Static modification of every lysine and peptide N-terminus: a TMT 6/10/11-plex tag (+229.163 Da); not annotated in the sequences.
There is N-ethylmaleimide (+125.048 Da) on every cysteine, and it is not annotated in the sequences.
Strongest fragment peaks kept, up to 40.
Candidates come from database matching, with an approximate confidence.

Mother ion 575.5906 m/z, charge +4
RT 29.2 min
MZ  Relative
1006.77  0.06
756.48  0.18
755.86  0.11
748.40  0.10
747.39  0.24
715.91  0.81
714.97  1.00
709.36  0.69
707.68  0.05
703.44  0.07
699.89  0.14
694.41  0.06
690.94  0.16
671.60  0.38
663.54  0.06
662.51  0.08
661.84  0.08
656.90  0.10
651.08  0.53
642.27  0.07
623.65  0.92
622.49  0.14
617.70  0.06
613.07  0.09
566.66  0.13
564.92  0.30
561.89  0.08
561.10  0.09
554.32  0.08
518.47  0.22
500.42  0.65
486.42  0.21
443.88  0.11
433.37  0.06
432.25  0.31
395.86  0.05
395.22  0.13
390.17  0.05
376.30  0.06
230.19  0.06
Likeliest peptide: SDKPIPAGTARPNTFLR - almost certain, 99%
Error: +5.2 ppm
Assigned peaks: 623.65 -> y15^3+, 709.36 -> b16^3+, 500.42 -> b5^2+, 651.08 -> y12^2+, 671.60 -> b15^3+, 432.25 -> b2, 747.39 -> y6, 518.47 -> b11^3+ or y4-H2O, 622.49 -> b14^3+, 566.66 -> y10^2+, 395.22 -> b3^2+, 755.86 -> y14^2+, 443.88 -> b4^2+, 748.40 -> y6 isotope, 613.07 -> b8^2+, 661.84 -> y16^3+, 433.37 -> b2 isotope, 1006.77 -> b15^2+, 707.68 -> y13^2+

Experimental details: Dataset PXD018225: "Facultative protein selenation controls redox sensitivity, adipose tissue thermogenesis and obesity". The sample comes from Mus musculus. The study developed a mass spectrometric method to detect selenium incorporated into proteins in place of sulfur, focusing on thermogenic adipose tissue in mice. It examined facultative selenocysteine incorporation at cysteine sites such as UCP1 C253 and the effect of dietary selenium supplementation. The digesting enzyme was trypsin. Fragmentation was carried out by CID, with LTQ Orbitrap Velos as the instrument. MS2 resolution: low (0.5 m/z tolerance).